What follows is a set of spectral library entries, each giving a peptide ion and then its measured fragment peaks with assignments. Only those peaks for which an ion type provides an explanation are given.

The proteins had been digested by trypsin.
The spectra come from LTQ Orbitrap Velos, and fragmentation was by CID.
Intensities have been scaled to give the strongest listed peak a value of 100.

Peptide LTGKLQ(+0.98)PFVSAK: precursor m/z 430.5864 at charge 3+
187.144 (12) [a2]
201.123 (15) [y2-NH3]
215.139 (19) [b2]
305.181 (5) [y3]
312.689 (5) [b6-H2O++]
321.694 (13) [b6++]
324.689 (36) [y6++]
370.221 (5) [b7++]
404.253 (9) [y4]
443.754 (4) [b8++]
493.289 (3) [b9++]
529.305 (4) [y10-H2O++]
538.310 (100) [y10++]
551.318 (3) [y5]
579.829 (3) [y11-H2O++]
588.834 (63) [y11++]
642.381 (13) [b6]
648.371 (14) [y6]
Certainty: 95%

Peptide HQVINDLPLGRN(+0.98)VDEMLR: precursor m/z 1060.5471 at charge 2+
419.243 (12) [y3]
478.281 (4) [b4]
530.276 (5) [y4-H2O]
548.285 (96) [y4]
592.322 (4) [b5]
689.337 (5) [b6-H2O]
690.321 (9) [b6-NH3]
707.345 (71) [b6]
762.380 (44) [y6]
820.428 (11) [b7]
877.409 (8) [y7]
927.984 (15) [y16++]
973.503 (5) [b17++]
1090.537 (4) [y9]
1203.623 (4) [y10]
1283.657 (6) [y11-NH3]
1300.665 (9) [y11]
1358.716 (34) [b12]
1395.744 (20) [y12-H2O]
1413.750 (91) [y12]
1554.810 (4) [b14-H2O]
1555.795 (11) [b14-NH3]
1572.810 (100) [b14]
1701.863 (8) [b15]
Certainty: 99%